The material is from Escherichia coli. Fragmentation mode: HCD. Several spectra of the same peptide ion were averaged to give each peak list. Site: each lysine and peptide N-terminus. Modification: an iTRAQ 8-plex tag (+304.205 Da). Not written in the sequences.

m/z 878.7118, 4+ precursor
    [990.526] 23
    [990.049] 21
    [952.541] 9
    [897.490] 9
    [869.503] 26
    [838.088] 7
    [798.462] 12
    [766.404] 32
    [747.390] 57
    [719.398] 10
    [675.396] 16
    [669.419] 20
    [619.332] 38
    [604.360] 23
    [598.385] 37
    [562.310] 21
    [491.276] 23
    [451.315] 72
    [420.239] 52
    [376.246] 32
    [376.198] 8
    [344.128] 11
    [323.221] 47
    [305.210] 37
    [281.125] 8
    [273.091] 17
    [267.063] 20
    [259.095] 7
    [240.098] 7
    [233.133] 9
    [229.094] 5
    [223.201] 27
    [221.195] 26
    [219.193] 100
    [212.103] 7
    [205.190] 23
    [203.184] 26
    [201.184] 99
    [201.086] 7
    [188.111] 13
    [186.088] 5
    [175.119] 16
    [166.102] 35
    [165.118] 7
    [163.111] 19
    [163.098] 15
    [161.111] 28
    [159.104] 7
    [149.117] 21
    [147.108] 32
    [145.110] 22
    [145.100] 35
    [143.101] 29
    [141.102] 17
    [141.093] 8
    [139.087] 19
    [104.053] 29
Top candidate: DAIATVNKQEDANFSNNAMAEAFK
Est. probability: 90%
Modifications: only the fixed ones
Calculated monoisotopic mass: 3510.8181 Da
Intensity explained: 27%
Backbone bonds with an ion: 11 of 23
Species: Escherichia coli
Stretches of unproven order: T5-D11, A12-N13, F14-M19
Ions assigned: 451.315: y1, 420.239: b1, 305.210: tag ion, 598.385: y2, 104.053: imm(M), 869.503: y5, 604.360: b3, 491.276: b2, 990.049: b13++, 669.419: y3, 675.396: b4, 798.462: y4, 897.490: b11++